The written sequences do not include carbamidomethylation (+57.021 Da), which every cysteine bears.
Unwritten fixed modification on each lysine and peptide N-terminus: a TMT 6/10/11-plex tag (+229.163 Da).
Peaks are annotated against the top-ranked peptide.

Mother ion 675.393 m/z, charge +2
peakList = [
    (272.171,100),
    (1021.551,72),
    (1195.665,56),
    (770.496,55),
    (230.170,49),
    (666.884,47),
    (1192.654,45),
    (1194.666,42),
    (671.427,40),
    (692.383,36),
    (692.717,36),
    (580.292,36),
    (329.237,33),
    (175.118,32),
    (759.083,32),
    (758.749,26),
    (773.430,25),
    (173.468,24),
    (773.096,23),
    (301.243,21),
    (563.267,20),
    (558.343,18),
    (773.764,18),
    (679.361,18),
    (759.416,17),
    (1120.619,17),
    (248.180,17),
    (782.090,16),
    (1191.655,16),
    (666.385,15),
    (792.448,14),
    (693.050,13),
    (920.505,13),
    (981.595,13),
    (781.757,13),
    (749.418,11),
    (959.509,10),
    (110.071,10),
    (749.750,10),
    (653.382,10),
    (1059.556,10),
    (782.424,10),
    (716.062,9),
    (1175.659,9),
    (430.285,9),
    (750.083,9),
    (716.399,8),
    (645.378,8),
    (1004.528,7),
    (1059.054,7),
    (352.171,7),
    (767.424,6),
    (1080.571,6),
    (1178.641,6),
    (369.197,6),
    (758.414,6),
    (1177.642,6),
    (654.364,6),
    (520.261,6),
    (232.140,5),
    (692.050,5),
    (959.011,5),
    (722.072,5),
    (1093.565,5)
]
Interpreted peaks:
175.118  y1
232.140  y2
369.197  y3
580.292  y5
679.361  y6
792.448  y7
920.505  y8
1021.551  y9
329.237  b1
430.285  b2
558.343  b3
671.427  b4
770.496  b5
981.595  b7
1175.659  b9
352.171  y3-NH3
563.267  y5-NH3
1004.528  y9-NH3
301.243  a1
666.385  p-H2O^2
666.884  p-NH3^2
110.071  immonium H
230.170  cleaved tag
Top candidate: VTQLVPNHGR (prob. 99%)
Modifications: only the fixed ones
Formula: C56[13C]4H101N18[15N]O16
Intensity explained: 43%
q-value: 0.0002
Taxon: Chaetomium thermophilum
Measured neutral mass: 1348.771 Da
Order taken from the database: P6-N7

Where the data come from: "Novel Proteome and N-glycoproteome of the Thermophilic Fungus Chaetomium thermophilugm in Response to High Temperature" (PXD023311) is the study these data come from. The sample originates from Thermochaetoides thermophila. Experimental condition: strain: CGMCC 3.17990; material: mycelium; medium: CCM medium; time: 3 days growth; temperature: 30, 50 and 55 °C mixed in one TMT set; fraction: 10. The proteins had been digested by trypsin. Fragment spectra were generated by HCD and measured on Q Exactive Plus.